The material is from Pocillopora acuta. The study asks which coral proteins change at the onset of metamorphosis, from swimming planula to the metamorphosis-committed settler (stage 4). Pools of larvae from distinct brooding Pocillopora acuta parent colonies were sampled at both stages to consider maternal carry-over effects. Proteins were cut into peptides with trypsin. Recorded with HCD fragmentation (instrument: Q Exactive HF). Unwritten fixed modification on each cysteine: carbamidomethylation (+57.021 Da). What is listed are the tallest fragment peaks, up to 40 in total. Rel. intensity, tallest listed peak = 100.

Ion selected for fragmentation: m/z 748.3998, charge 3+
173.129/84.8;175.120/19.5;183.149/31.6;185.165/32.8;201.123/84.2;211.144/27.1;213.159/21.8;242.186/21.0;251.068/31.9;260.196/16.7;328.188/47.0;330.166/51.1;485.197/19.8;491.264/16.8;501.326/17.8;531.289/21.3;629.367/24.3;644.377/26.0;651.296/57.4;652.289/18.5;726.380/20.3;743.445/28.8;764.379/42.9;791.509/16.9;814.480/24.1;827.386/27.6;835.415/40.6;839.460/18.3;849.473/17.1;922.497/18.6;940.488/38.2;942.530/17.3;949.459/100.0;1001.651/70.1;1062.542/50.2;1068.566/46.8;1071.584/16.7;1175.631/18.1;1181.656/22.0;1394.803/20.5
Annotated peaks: 260.196 [y2] | 491.264 [y4] | 651.296 [y5] | 764.379 [y6] | 835.415 [y7] | 949.459 [y8] | 1062.542 [y9] | 1175.631 [y10] | 242.186 [b2] | 726.380 [b8] | 839.460 [b9] | 1068.566 [b11] | 1181.656 [b12] | 922.497 [b10-H2O] | 330.166 [int(DLT)] | 485.197 [int(PGASGD)]
Peptide candidates:
* KIPGASGDLTQLLNAICCAIK	very high
Mass error: -1.7 ppm; Bonds covered: 11 of 20; Precursor neutral mass: 2242.178 Da; Order not shown by the fragments: K1-I2, P3-D8, T10-Q11, C18-A19, I20-K21